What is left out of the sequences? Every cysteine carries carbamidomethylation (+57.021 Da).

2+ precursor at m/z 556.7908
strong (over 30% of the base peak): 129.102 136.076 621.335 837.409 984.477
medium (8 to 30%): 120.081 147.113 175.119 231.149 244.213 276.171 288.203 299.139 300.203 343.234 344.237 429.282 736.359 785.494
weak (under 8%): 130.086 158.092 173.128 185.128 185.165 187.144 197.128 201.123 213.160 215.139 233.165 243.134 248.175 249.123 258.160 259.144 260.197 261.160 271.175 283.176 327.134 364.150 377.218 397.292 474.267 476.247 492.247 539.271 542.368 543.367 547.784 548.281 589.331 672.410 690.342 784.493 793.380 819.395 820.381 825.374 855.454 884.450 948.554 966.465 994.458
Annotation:
120.081  immonium F
158.092  y1-17
175.119  y1
215.139  internal EI-28
243.134  internal EI
248.175  a2
249.123  internal FT
258.160  b2-18
259.144  b2-17
271.175  y2-17
276.171  b2
288.203  y2
364.150  internal FTD
377.218  b3
474.267  y4
492.247  b4
547.784  precursor-18^2
548.281  precursor-17^2
621.335  y5
736.359  y6
819.395  y7-18
820.381  y7-17
825.374  b7
837.409  y7
966.465  y8-18
984.477  y8
Peptide matches:
1) KFTDFGEIR, very strong, 99%
Chemical formula: C51H77N13O15 | Monoisotopic mass: 1111.5662 Da | Precursor error: +0.8 ppm | Intensity explained: 50% | Cleavages seen: 7 of 8 | From protein: Dynamin-like protein (EHI_052740, C4M3R5) | Precursor neutral mass: 1111.567 Da | Residues whose order the peaks leave open: G6-E7

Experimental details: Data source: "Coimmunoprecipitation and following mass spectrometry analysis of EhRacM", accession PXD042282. The sample comes from Entamoeba histolytica HM-1:IMSS. The sample: strain: HM-1:IMSS; material: trophozoites; genotype: HA-EhRacM overexpression; treatment: DSP crosslinking; medium: BIS medium; extract: anti-HA co-immunoprecipitation eluate. The digestion used trypsin. The mass spectrometer was Orbitrap Fusion Lumos.